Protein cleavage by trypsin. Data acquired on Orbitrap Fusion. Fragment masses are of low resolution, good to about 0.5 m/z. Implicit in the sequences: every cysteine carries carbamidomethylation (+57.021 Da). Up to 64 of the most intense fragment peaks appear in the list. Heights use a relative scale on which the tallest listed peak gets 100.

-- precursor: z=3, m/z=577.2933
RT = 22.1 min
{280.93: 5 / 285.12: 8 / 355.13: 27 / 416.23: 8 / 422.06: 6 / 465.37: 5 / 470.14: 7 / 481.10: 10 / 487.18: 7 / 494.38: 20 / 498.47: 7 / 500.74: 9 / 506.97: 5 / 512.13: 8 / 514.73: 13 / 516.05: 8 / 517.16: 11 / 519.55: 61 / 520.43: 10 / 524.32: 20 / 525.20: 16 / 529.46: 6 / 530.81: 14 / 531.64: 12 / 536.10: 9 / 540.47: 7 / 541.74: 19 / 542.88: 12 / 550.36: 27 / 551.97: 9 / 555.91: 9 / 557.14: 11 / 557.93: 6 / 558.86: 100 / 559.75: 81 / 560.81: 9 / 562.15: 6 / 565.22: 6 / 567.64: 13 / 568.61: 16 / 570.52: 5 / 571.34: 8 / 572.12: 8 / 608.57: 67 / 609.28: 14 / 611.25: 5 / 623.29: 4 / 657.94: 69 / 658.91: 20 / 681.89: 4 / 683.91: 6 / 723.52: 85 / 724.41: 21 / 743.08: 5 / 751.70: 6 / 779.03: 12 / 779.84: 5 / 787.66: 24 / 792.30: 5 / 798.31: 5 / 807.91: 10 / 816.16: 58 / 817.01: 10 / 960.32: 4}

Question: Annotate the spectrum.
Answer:
y8(2+)	494.38
y9(2+)	558.86
y10(2+)	608.57
y11(2+)	657.94
y12(2+)	723.52
y13(2+)	787.66
y14(2+)	816.16
b3	285.12
b4	416.23
b14(2+)	792.30

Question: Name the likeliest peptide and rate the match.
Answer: VGQMVVEGHLHHCVK (prob. 0.99)

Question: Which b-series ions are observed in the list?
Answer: b3, b4 and b14.

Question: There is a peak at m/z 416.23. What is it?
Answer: The peak at m/z 416.23 is assigned to b4, which represents the first 4 residues (VGQM), charge 1+.

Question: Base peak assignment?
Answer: The annotation at m/z 558.86 is y9(2+), which stands for the last 9 residues (EGHLHHCVK), charge 2+.

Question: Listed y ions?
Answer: y8, y9, y10, y11, y12, y13 and y14.